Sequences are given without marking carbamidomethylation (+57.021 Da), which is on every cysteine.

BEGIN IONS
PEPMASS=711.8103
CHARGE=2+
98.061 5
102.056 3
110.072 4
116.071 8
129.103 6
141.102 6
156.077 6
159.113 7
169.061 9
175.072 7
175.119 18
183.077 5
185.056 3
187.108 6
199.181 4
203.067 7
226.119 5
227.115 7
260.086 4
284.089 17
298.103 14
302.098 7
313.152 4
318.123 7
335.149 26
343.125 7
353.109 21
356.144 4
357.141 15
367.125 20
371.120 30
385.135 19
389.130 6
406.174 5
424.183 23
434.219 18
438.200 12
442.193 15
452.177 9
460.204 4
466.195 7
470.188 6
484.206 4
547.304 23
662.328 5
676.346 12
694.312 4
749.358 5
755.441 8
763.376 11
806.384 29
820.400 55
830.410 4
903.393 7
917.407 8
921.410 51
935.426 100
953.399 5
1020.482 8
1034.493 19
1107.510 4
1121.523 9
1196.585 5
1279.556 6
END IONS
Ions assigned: no assignments
Call: unidentified
Measured neutral mass: 1421.606 Da

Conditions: The sample is from Sordaria macrospora. Sample conditions: material: mycelium; medium: Sordaria Westergaard's medium with 50 nM biotin and 40 mg/L arginine; time: 4 days growth; treatment: biotin boost 10 µM, 30 min; extract: biotin affinity purification (Strep-Tactin). The peptides result from digestion with trypsin. Mass spectrometer: Q Exactive HF. Charge deconvolution was applied to those fragments whose charge was readable.